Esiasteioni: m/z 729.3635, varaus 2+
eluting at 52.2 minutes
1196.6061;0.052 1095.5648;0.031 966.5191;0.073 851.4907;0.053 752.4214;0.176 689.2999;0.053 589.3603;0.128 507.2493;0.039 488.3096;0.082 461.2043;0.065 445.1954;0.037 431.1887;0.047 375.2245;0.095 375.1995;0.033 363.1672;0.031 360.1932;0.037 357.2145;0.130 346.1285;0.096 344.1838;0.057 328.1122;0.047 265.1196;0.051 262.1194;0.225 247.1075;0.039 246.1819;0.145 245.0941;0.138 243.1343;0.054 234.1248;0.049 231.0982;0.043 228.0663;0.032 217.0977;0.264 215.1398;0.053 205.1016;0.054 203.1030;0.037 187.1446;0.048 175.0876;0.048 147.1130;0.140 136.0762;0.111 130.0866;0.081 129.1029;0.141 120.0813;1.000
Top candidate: FNTEDVYTIEVK
How sure: very high
Could also be: none
Modifications: none
Calculated mass: 1456.7086 Da
Precursor mass error: +2.7 ppm
Intensity explained: 85%
Peak labels:
147.1130 → y1
246.1819 → y2
375.2245 → y3
488.3096 → y4
589.3603 → y5
752.4214 → y6
851.4907 → y7
966.5191 → y8
1095.5648 → y9
1196.6061 → y10
262.1194 → b2
363.1672 → b3
129.1029 → y1-18
130.0866 → y1-17
357.2145 → y3-18
245.0941 → b2-17
234.1248 → a2
187.1446 → internal TI-28
203.1030 → internal TE-28
215.1398 → internal TI
231.0982 → internal TE
243.1343 → internal IE
247.1075 → internal YT-18
265.1196 → internal YT
328.1122 → internal TED-18
344.1838 → internal TIE
346.1285 → internal TED
445.1954 → internal TEDV
507.2493 → internal YTIE
120.0813 → Imm-F
136.0762 → Imm-Y

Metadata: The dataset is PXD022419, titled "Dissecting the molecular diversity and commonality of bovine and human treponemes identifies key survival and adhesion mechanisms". Sample conditions: material: cell pellet. The protease here was trypsin. Analysis was carried out on Q Exactive.